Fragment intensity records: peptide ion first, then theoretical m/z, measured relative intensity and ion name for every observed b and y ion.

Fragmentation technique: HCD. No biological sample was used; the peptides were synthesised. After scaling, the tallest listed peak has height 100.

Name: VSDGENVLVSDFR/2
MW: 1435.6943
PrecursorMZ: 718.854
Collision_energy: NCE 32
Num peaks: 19
175.119 8 y1+
187.108 12 b2+
302.135 3 b3+
322.187 91 y2+
359.156 3 b4+
437.214 7 y3+
488.199 5 b5+
524.246 41 y4+
602.242 14 b6+
623.315 49 y5+
701.310 8 b7+
736.399 100 y6+
814.394 3 b8+
835.467 27 y7+
949.510 43 y8+
1078.553 9 y9+
1135.574 22 y10+
1250.601 21 y11+
1337.633 13 y12+

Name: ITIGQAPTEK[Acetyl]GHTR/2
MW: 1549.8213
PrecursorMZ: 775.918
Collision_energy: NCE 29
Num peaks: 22
175.119 3 y1+
215.139 12 b2+
276.167 3 y2+
385.245 3 b4+
413.226 2 y3+
470.247 8 y4+
484.251 15 y8++
513.303 4 b5+
519.770 8 y9++
583.799 3 y10++
584.340 7 b6+
612.310 16 y11++
640.353 8 y5+
668.852 20 y12++
719.376 7 y13++
769.395 3 y6+
870.443 4 y7+
967.496 100 y8+
1038.533 36 y9+
1166.591 7 y10+
1223.613 28 y11+
1336.697 9 y12+

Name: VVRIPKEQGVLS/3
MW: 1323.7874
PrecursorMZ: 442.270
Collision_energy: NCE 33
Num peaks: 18
106.050 100 y1+
199.144 15 b2+
219.134 30 y2+
234.668 2 b4++
283.195 1 b5++
347.242 4 b6++
355.245 50 b3+
411.763 12 b7++
468.329 65 b4+
475.793 13 b8++
504.303 32 b9++
553.838 22 b10++
565.382 12 b5+
610.380 6 b11++
693.477 19 b6+
822.520 11 b7+
950.578 6 b8+
1007.600 9 b9+